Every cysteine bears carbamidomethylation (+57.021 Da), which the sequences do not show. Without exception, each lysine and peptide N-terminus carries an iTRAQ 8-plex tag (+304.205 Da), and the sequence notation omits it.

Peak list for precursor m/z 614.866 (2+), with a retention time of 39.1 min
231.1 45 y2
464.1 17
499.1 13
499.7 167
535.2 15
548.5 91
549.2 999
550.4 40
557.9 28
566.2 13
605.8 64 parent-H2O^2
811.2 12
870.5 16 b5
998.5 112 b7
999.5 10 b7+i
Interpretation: LTFGFGAVL
Estimated confidence: fairly confident
Mods: only the fixed ones
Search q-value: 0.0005
Taxon: Saccharomyces cerevisiae

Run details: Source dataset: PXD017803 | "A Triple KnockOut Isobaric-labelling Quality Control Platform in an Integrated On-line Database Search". This sample is of Saccharomyces cerevisiae origin. Yeast digests labelled with TMTpro following the SL-TMT protocol; analysed on Orbitrap Fusion/Fusion Lumos by real-time search SPS-MS3 or high-resolution MS2. Digest: trypsin. The data were collected using CID fragmentation. Expect fragment mass errors of up to 0.5 m/z.